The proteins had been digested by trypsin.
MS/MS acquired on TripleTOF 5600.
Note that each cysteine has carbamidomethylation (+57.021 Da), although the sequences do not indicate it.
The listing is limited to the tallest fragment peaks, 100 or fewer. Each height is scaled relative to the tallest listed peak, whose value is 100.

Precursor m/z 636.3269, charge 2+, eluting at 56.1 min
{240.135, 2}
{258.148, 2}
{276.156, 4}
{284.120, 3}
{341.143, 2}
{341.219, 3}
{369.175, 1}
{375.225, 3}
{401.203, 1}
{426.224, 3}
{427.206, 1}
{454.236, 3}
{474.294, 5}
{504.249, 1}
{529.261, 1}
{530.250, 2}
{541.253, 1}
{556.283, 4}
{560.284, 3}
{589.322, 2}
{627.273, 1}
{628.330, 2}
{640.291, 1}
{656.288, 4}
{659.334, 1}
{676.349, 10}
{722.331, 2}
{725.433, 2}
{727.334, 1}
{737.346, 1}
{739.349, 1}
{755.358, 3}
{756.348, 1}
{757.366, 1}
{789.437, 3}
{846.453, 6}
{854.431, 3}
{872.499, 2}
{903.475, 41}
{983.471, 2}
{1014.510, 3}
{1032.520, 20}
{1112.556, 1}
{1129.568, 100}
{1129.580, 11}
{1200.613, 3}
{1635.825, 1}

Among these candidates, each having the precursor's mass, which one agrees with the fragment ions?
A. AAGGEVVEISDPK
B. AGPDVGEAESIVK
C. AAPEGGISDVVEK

C - AAPEGGISDVVEK.

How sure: 0.99
Matched peaks: b3 (240.135), y2-H2O (258.148), y2 (276.156), b4 (369.175), y3 (375.225), int SDVV (401.203), y4 (474.294), y11-H2O++ (556.283), y5 (589.322), y6-NH3 (659.334), y6 (676.349), y7 (789.437), y8 (846.453), y9 (903.475), y10-H2O (1014.510), y10 (1032.520), y11-NH3 (1112.556), y11 (1129.568), y12 (1200.613)